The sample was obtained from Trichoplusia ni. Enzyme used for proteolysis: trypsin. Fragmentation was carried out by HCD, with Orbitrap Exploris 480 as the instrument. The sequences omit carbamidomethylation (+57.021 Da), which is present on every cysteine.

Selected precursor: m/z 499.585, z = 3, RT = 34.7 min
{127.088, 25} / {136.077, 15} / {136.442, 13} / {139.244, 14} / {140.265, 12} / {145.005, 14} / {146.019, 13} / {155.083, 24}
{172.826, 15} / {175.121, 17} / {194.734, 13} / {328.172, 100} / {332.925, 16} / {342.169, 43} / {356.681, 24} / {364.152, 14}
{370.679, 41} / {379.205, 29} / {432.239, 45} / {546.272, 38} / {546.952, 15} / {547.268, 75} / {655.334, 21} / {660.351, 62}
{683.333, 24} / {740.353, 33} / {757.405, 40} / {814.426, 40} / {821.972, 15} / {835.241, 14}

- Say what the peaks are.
  y1	175.121
y3	432.239
y4	547.268
y5	660.351
y6	757.405
y6++	379.205
y7	814.426
b4	546.272
b5	683.333
b5++	342.169
b6	740.353
b6++	370.679
a5	655.334
GP-CO internal	127.088
GP internal	155.083
imm Y	136.077

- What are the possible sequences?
  YRPEHGPLDAWR
Confidence: 0.99

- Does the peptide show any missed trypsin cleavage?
  There are none.